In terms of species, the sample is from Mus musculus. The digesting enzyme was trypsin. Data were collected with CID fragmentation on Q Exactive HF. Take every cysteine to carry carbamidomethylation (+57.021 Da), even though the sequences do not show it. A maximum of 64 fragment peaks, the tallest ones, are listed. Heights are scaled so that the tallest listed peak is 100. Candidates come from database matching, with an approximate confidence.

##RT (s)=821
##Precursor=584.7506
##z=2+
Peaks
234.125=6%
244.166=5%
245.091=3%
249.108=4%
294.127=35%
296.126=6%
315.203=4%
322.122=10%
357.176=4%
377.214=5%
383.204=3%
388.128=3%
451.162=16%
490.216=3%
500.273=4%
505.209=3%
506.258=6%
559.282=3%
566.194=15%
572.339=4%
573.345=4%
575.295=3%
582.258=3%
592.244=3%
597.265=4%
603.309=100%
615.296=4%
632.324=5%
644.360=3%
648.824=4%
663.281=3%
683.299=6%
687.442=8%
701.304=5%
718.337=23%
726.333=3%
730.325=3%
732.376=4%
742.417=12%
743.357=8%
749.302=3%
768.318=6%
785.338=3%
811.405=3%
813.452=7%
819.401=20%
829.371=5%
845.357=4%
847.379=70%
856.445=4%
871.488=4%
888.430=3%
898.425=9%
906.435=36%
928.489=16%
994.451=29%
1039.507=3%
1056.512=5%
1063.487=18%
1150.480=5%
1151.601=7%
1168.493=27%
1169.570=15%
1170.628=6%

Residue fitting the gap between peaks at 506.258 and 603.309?
Taking the difference yields 97.051, in agreement with proline (P), residue mass 97.053.

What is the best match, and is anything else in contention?
[+43.0058]-MFEDPETTR [85%] / other [15%]

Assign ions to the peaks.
{"377.21": "y3+", "506.26": "y4+", "603.31": "y5+", "718.34": "y6+", "847.38": "y7+", "994.45": "y8+", "322.12": "b2+", "451.16": "b3+", "566.19": "b4+", "701.30": "y6-NH3+", "829.37": "y7-H2O+", "294.13": "a2+", "1168.49": "precursor+"}

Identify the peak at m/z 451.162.
The ion observed at m/z 451.162 is b3+. It represents the first 3 residues (MFE), charge 1+.

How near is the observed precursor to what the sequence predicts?
By calculation the m/z is 584.7506, which means an error of 0.0 ppm.